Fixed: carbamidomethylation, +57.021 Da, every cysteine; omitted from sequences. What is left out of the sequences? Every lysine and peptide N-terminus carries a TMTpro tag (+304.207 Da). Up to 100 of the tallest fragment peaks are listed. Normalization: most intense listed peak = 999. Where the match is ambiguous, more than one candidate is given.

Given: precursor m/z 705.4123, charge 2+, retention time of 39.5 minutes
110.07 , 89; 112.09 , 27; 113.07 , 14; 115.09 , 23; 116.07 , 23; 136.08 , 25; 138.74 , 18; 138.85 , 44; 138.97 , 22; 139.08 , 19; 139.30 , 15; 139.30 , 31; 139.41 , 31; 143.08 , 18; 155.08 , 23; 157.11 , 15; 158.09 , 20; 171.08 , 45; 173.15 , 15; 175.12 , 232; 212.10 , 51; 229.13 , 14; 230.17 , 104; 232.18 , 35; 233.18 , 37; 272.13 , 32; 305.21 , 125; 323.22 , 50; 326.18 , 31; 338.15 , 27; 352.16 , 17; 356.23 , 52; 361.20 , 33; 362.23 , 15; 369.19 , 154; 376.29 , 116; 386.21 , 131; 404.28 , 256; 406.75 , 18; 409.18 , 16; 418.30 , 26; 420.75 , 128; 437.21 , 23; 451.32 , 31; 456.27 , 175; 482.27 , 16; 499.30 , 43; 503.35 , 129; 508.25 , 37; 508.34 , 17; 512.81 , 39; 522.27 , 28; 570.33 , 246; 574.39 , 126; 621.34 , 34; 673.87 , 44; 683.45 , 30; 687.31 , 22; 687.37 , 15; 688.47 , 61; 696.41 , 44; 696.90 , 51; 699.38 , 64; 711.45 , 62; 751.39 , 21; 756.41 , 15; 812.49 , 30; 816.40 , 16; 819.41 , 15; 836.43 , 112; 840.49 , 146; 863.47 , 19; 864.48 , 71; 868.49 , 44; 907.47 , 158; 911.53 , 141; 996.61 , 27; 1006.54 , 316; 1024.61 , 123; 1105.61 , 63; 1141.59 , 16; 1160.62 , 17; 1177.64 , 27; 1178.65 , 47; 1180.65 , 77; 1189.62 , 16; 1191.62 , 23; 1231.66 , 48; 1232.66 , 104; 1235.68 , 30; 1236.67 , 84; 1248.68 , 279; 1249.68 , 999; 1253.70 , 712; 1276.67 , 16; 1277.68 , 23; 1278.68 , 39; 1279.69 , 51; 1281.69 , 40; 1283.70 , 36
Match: VVAHEALPNR
Confidence: 99%
Molecular formula: C56[13C]7H105N17[15N]2O17
Precursor error: -0.8 ppm
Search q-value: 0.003
Precursor neutral mass: 1408.810 Da
Cleavage: one end was not made by the enzyme
Identified fragments: y1 +R = 175.12, y3 +PN = 386.21, y4 +L = 499.30, y5 +A = 570.33, y6 +E = 699.38, y7 +H = 836.43, y8 +A = 907.47, y9 +V = 1006.54, b1 +V = 404.28, b2 +V = 503.35, b3 +A = 574.39, b4 +H = 711.45, b5 +E = 840.49, b5++ = 420.75, b6 +A = 911.53, b6++ = 456.27, b7 +L = 1024.61, b7++ = 512.81, y1-H2O = 157.11, y1-NH3 = 158.09, y2-NH3 = 272.13, y3-NH3 = 369.19, y4-NH3 = 482.27, y7-NH3 = 819.41, a1 = 376.29, a4 = 683.45, a5 = 812.49, a7 = 996.61, parent-H2O++ = 696.41, parent-NH3++ = 696.90, PN internal = 212.10, AHE internal = 338.15, AHEA internal = 409.18, VAHE internal = 437.21, imm(H) = 110.07, imm(R-NH3) = 112.09, intact tag = 305.21

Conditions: Biological source: Homo sapiens. Digestion was done with trypsin. Which instrument and fragmentation? Orbitrap Exploris 480 and HCD.